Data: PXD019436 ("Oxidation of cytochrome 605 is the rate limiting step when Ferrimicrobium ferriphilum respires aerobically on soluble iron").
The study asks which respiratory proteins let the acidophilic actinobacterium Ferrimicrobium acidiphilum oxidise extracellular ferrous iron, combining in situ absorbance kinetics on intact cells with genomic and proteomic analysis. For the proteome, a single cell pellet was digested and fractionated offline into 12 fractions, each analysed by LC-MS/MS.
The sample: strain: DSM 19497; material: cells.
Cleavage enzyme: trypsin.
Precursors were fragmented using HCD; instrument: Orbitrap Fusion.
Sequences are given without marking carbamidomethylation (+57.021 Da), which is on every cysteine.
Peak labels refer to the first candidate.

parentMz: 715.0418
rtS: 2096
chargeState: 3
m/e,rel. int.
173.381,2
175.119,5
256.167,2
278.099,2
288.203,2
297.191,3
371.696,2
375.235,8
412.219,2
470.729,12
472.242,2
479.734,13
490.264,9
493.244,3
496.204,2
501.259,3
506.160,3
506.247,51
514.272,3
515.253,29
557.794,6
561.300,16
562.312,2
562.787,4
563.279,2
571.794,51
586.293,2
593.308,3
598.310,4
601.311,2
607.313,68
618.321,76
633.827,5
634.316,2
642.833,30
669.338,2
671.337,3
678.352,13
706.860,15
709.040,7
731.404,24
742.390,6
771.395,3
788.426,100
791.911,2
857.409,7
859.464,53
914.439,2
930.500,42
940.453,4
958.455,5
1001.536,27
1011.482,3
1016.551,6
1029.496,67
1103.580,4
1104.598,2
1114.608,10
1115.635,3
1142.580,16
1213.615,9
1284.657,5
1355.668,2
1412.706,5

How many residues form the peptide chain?
Residue count: 22.

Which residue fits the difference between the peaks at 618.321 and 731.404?
The spacing of 113.083 matches leucine or isoleucine (L/I), whose residue mass is 113.084.

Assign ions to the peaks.
- y1 +R, 175.119
- y2 +I, 288.203
- y3 +S, 375.235
- y4 +D, 490.264
- y5 +A, 561.300
- y6 +G, 618.321
- y7 +L, 731.404
- y8 +G, 788.426
- y9 +A, 859.464
- y10 +A, 930.500
- y11 +A, 1001.536
- b5, 514.272
- b7 +EV, 742.390
- b7++, 371.696
- b8 +D, 857.409
- b9 +T, 958.455
- b9++, 479.734
- b10 +A, 1029.496
- b10++, 515.253
- b11 +L, 1142.580
- b11++, 571.794
- b12 +A, 1213.615
- b12++, 607.313
- b13 +A, 1284.657
- b13++, 642.833
- b14++ +A, 678.352
- b15 +G, 1412.706
- b15++, 706.860
- b17++ +LG, 791.911
- y8-NH3, 771.395
- b9-H2O, 940.453
- b9-H2O++, 470.729
- b10-H2O, 1011.482
- b10-H2O++, 506.247
- b11-H2O++, 562.787
- b11-NH3++, 563.279
- b12-H2O++, 598.310
- b13-H2O++, 633.827
- b13-NH3++, 634.316
- b14-H2O++, 669.338
- prec-H2O+++, 709.040
- int(ALA), 256.167

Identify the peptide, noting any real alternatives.
RSAQAEVDTALAAAGLGADSIR - 0.99

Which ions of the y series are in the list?
y1, y2, y3, y4, y5, y6, y7, y8, y9, y10 and y11.

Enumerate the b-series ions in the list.
b5, b7, b8, b9, b10, b11, b12, b13, b14, b15 and b17.